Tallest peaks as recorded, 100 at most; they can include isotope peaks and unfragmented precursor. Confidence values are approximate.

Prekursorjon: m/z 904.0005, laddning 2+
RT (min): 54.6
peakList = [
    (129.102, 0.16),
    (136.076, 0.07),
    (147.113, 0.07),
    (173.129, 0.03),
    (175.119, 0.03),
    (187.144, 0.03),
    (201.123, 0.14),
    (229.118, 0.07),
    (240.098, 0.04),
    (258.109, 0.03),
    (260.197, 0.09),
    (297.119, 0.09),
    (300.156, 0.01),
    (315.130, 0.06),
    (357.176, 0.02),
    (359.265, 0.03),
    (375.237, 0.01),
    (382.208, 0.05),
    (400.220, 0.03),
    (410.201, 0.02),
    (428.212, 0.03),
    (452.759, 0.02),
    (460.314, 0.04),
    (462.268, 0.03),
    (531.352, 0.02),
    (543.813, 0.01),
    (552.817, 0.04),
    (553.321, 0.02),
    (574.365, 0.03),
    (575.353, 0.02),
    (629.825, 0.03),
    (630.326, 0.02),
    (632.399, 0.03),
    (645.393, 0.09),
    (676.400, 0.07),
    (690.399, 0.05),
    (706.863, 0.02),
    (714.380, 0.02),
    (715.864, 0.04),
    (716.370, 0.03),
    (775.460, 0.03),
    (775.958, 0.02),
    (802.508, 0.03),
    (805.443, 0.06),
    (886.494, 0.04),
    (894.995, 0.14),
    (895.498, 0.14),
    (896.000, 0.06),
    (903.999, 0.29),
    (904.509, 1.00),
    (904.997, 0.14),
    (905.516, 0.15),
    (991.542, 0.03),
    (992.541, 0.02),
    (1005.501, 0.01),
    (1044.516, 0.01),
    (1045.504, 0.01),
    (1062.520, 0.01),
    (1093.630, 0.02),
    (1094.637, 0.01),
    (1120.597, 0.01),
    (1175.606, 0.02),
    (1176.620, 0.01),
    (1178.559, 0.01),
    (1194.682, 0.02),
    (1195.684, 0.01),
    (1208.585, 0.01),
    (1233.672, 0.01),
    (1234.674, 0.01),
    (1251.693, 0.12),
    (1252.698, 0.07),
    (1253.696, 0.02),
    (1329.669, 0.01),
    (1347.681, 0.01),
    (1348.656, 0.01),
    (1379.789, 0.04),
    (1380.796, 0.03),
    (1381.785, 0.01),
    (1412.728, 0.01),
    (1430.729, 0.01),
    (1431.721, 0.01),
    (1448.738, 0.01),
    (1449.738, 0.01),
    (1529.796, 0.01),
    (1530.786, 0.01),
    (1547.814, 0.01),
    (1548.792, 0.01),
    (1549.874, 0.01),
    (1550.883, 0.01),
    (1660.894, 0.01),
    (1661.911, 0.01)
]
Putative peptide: EQGLKGTYQGLTATVLK - 99%
PTMs: none | Precursor mass error: -1.3 ppm | Matched intensity: 53% | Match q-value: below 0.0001 | Protein: Tricarboxylate transport protein, mitochondrial (Slc25a1, Q8JZU2) | Organism: Mus musculus | Measured neutral mass: 1805.986 Da | Residues the ladder does not order: E1-Q2, Y8-Q9
Peak assignments: 129.102 y(1)-H2O; 136.076 Imm-Y; 147.113 y(1); 173.129 internal TV-CO; 201.123 internal TV; 240.098 b(2)-H2O; 258.109 b(2); 260.197 y(2); 297.119 b(3)-H2O; 315.130 b(3); 359.265 y(3); 400.220 a(4); 410.201 b(4)-H2O; 428.212 b(4); 460.314 y(4); 531.352 y(5); 629.825 b(12)-H2O 2+; 630.326 b(12)-H2O 2+ isotope; 632.399 y(6); 690.399 y(13) 2+; 714.380 b(7); 715.864 b(14)-H2O 2+; 716.370 b(14)-H2O 2+ isotope; 775.460 y(15) 2+; 775.958 y(15) 2+ isotope; 802.508 y(8); 894.995 precursor-H2O 2+; 895.498 precursor-H2O 2+ isotope; 896.000 precursor-H2O 2+ 2nd isotope; 903.999 precursor 2+; 1005.501 b(9); 1044.516 b(10)-H2O; 1045.504 b(10)-NH3; 1062.520 b(10); 1093.630 y(10); 1094.637 y(10) isotope; 1175.606 b(11); 1176.620 b(11) isotope; 1194.682 y(11); 1195.684 y(11) isotope; 1233.672 y(12)-H2O; 1234.674 y(12)-H2O isotope; 1251.693 y(12); 1252.698 y(12) isotope; 1253.696 y(12) 2nd isotope; 1329.669 b(13)-H2O; 1347.681 b(13); 1379.789 y(13); 1380.796 y(13) isotope; 1430.729 b(14)-H2O; 1431.721 b(14)-H2O isotope; 1448.738 b(14); 1449.738 b(14) isotope; 1529.796 b(15)-H2O; 1530.786 b(15)-H2O isotope; 1547.814 b(15); 1660.894 b(16); 1661.911 b(16) isotope

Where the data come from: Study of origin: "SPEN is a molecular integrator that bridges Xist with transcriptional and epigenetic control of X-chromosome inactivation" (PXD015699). The sample derives from Mus musculus. Conditions of this sample: material: nuclear extract; extract: GFP-trap immunoprecipitate. The digest was prepared with trypsin. Spectra from Q Exactive HF-X, fragmentation method HCD.